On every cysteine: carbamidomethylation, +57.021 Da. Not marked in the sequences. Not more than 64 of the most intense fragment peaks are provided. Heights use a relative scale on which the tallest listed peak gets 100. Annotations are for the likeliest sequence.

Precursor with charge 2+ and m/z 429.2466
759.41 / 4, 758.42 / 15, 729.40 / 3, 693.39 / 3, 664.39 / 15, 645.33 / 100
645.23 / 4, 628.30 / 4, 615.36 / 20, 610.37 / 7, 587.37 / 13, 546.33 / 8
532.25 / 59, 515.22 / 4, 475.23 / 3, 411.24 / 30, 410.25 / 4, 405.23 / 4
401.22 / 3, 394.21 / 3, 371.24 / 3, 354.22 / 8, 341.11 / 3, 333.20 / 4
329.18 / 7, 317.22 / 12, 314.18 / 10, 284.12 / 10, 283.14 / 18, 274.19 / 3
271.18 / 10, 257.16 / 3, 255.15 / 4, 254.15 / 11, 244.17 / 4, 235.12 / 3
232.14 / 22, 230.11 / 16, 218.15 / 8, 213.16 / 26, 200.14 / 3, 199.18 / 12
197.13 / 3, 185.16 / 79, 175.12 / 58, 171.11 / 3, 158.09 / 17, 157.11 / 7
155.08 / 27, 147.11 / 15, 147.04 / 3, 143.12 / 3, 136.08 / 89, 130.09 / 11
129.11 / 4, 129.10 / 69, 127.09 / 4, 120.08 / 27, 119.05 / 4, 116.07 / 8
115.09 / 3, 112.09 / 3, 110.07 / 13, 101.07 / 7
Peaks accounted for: y6 = 645.33 | a2 = 185.16 | y5 = 532.25 | y1 = 175.12 | b2 = 213.16 | y2 = 232.14 | y1-NH3 = 158.09 | y7 = 758.42 | y1-H2O = 157.11 | y5-NH3 = 515.22 | y6-NH3 = 628.30 | internal LG = 171.11 | internal LG-CO = 143.12 | Imm-R-NH3 = 112.09 | y4 = 475.23
Hits:
#1 VLLGNEGR (confidence 99%)
Modified residues: none
Formula: C36H64N12O12
Theoretical neutral mass: 856.4767 Da
Intensity explained: 42%
Source protein: Small ribosomal subunit protein uS11m (mrps18, Q7SGU0)
Position in protein: 340-347
Species: Neurospora crassa
Neutral mass: 856.479 Da

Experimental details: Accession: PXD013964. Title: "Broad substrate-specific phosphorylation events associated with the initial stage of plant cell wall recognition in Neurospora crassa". This sample is of Neurospora crassa origin. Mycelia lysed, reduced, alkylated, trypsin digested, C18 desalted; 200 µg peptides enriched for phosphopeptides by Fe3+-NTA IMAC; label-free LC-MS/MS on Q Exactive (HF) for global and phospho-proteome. Sample details: strain: FGSC 2489; genotype: wild type; medium: Vogel's salts, pre-grown on 2% sucrose; treatment: cellobiose; dose: 0.5%; time: 2 minute. Proteolytic enzyme: trypsin.